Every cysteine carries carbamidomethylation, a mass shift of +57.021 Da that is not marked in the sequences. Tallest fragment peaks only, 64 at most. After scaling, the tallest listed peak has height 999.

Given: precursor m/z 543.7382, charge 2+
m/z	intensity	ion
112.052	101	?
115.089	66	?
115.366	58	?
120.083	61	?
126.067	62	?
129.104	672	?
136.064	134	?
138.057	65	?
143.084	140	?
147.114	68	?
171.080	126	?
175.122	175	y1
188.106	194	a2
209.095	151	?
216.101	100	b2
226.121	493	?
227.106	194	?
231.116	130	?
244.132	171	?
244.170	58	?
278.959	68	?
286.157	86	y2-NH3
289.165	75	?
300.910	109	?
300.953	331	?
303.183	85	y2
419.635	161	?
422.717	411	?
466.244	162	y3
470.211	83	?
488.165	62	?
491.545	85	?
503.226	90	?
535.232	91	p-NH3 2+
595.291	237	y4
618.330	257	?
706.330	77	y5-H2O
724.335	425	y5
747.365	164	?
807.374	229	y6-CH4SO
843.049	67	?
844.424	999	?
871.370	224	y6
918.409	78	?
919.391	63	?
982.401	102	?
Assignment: NTM[Oxidation]EEYQR (confidence 99%)
Monoisotopic mass: 1085.4448 Da
Precursor error: +15.7 ppm
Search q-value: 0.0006
Neutral mass: 1085.462 Da
Residues whose order the peaks leave open: N1-T2

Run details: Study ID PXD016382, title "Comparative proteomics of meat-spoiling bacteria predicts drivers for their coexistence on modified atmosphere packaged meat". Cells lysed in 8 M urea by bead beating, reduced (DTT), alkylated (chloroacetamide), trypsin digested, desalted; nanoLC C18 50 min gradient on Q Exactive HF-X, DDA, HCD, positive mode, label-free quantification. Conditions of this sample: material: bacterial cells; medium: meat simulation medium; time: exponential growth phase. Proteins were subjected to digestion with trypsin. Fragment spectra were generated by HCD and measured on Q Exactive HF-X.